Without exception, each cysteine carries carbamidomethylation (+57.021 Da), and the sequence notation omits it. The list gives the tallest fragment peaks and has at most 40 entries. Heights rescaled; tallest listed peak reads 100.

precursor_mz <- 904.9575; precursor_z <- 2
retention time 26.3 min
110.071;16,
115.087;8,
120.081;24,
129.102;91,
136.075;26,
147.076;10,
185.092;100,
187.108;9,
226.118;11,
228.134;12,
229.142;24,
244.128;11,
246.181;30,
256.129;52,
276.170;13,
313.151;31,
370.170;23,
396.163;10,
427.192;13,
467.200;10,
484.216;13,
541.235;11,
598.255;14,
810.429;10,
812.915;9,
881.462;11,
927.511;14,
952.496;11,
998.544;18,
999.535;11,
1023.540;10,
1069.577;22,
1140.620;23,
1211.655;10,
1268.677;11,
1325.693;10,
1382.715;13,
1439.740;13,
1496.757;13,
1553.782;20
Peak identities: 246.181: y2, 927.511: y8, 998.544: y9, 1069.577: y10, 1140.620: y11, 1211.655: y12, 1268.677: y13, 1325.693: y14, 1382.715: y15, 1439.740: y16, 1496.757: y17, 1553.782: y18, 812.915: y19^2, 185.092: b2, 256.129: b3, 313.151: b4, 370.170: b5, 427.192: b6, 484.216: b7, 541.235: b8, 598.255: b9, 228.134: a3, 276.170: int FK, 120.081: imm. F, 136.075: imm. Y
ID: [+42.0106]-AAAGGGGGGAAAAGRAYSFKV
Assignment confidence: 0.99
Close rivals: none
Mods: acetylation on the N-terminus | Mass error: +2.2 ppm | Explained intensity: 68% | Source protein: Ras-related protein Rab-21 (RAB21, Q9UL25) | Location: 2-22 | Species: Homo sapiens | Residues the ladder does not order: A1-A2, G14-F19, K20-V21

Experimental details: The sample under study is from Homo sapiens. Dissociation method: HCD.